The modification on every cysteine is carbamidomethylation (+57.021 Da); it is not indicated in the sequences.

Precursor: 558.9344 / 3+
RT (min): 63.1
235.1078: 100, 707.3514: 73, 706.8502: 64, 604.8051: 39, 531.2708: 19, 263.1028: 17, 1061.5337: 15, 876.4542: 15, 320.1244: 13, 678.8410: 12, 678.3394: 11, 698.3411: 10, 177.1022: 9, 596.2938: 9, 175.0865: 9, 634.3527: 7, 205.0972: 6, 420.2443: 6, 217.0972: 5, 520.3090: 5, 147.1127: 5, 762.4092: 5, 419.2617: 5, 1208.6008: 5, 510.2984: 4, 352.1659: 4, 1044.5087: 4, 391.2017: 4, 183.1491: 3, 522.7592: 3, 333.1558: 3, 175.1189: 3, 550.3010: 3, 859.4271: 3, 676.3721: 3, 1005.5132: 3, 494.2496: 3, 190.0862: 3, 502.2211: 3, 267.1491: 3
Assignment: DFGFFGQNQNTGSKK
Posterior probability: 0.99
Modified residues: none
Matched intensity: 90%
Protein match: DnaJ homolog subfamily B member 9 (DNAJB9, Q9UBS3)
Observed mass: 1673.781 Da
Marked peaks: 147.1127: y1, 177.1022: FG-CO internal, 205.0972: FG internal, 235.1078: a2, 263.1028: b2, 320.1244: b3, 333.1558: FGQ internal, 352.1659: FGF internal, 419.2617: y4, 494.2496: y9-NH3 2+, 520.3090: y5, 522.7592: y10-NH3 2+, 531.2708: y10 2+, 596.2938: y11-NH3 2+, 604.8051: y11 2+, 634.3527: y6, 678.3394: y12 2+, 678.8410: y12 2+ iso1, 698.3411: y13-NH3 2+, 706.8502: y13 2+, 707.3514: y13 2+ iso1, 762.4092: y7, 859.4271: y8-NH3, 876.4542: y8, 1044.5087: y10-NH3, 1061.5337: y10, 1208.6008: y11

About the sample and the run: The sample analysed here came from Homo sapiens. The protease here was trypsin. Spectra were acquired by HCD fragmentation; the instrument was Orbitrap Fusion Lumos.